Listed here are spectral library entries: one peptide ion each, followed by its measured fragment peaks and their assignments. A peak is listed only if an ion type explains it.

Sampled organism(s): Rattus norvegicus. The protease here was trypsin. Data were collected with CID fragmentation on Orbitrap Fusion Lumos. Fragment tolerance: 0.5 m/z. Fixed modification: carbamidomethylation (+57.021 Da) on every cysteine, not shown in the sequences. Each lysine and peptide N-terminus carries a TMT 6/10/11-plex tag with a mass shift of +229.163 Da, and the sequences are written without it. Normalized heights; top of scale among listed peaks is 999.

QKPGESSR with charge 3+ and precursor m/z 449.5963
175.1 121 y1
349.1 378 y3
358.2 710 b1
435.4 200 b4(2+)
443.9 297 precursor-H2O(3+)
495.4 262 y7(2+)
499.9 999 b5(2+)
543.4 285 b6(2+)
586.6 762 b7(2+)
632.3 363 y6
Reliability: confident, 98%

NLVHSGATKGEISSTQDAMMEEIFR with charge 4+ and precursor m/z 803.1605
556.2 169 b3 or b12(3+)
585.1 77 b13(3+)
690.6 269 b16(3+)
693.4 143 y5 or b4
729.4 162 y12(2+)
752.6 999 b18(3+)
773.3 89 y13(2+)
824.3 213 y6
825.4 103 y6 isotope
833.4 102 b12(2+)
839.9 138 y21(3+) or b20(3+)
876.9 76 b13(2+)
926.0 238 b22(3+)
955.5 194 y7
956.4 95 y7 isotope
963.7 167 b23(3+)
1026.4 118 y8
1141.5 122 y9
1142.5 101 y9 isotope
Reliability: confident, 99%

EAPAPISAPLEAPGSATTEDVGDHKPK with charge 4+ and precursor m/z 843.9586
348.3 56 b5(2+)
484.4 67 y4(2+)
598.3 350 b4
599.3 56 b4 isotope
666.6 501 y15(3+)
688.9 53 b12(2+)
690.2 110 y16(3+)
803.4 807 y19(3+)
808.5 143 b6
827.0 120 y20(3+)
877.5 41 b7-H2O
895.5 79 b7
922.0 50 y13(2+)
948.5 74 b8-H2O
966.5 679 b8
967.7 363 y4
968.8 46 y4 isotope
990.3 86 y15-H2O(2+)
999.0 999 y15(2+)
1034.8 325 y16(2+)
1099.4 206 y17(2+)
1155.8 69 y18(2+)
1204.4 743 y19(2+)
1376.8 124 b12
1377.7 77 b12 isotope
Reliability: confident, 99%

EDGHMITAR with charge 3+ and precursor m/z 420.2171
175.1 29 y1
296.2 26 y5(2+)
334.7 954 b4(2+)
347.2 288 y3
359.2 26 b1
364.9 52 y6(2+)
393.3 999 y7(2+)
400.2 359 b5(2+)
414.3 294 precursor-H2O(3+)
456.6 83 b6(2+)
460.3 610 y4
461.3 87 y4 isotope
474.2 667 b2
475.2 70 b2 isotope
531.3 196 b3
532.2 30 b3 isotope
591.3 605 y5
592.3 135 y5 isotope
668.3 215 b4
669.3 41 b4 isotope
Reliability: confident, 99%